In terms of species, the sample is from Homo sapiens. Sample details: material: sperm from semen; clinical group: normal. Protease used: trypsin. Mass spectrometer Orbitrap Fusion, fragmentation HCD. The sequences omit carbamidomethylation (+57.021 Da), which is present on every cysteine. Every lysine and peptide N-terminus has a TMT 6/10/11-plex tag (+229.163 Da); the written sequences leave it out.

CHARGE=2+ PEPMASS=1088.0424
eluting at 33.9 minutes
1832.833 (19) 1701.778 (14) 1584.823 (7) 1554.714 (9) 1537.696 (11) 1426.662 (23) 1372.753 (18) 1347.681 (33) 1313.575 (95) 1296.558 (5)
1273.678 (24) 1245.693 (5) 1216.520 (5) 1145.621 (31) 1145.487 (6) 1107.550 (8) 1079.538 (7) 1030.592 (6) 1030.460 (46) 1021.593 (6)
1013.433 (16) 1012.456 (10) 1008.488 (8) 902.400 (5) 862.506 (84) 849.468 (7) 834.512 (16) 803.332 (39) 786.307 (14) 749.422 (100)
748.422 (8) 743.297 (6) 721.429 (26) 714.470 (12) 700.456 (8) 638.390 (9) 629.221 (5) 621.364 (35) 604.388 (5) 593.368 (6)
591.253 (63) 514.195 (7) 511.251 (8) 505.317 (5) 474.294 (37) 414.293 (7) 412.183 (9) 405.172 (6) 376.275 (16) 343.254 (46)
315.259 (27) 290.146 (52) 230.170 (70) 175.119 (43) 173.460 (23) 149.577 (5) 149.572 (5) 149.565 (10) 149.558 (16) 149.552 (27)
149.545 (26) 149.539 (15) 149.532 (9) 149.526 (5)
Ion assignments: 175.119 y1, 290.146 y2, 405.172 y3, 591.253 y4, 803.332 y6, 902.400 y7, 1030.460 y8, 1145.487 y9, 1216.520 y10, 1313.575 y11, 1426.662 y12, 1554.714 y13, 1701.778 y14, 1832.833 y15, 343.254 b1, 474.294 b2, 621.364 b3, 749.422 b4, 862.506 b5, 1030.592 b7, 1145.621 b8, 1273.678 b9, 1372.753 b10, 1584.823 b12, 786.307 y6-NH3, 1012.456 y8-H2O, 1013.433 y8-NH3, 1296.558 y11-NH3, 1537.696 y13-NH3, 315.259 a1, 593.368 a3, 721.429 a4, 834.512 a5, 1245.693 a9, 412.183 int(PADQ), 511.251 int(PADQV), 514.195 int(PDWD), 629.221 int(PDWDD), 230.170 cleaved tag
Possible identities: {"IMFQLPADQVPDWDDR": "99%"}
Modifications: only the fixed ones
Elemental formula: C95[13C]4H148N23[15N]O29S
Precursor error: +1.5 ppm
Bond coverage: 14 of 15
Protein: Hydrocephalus-inducing protein homolog (HYDIN, Q4G0P3)
Position in protein: 3733-3748
Protein's organism: Homo sapiens
Observed mass: 2174.070 Da
Order not fixed by the main ion series: P11-D12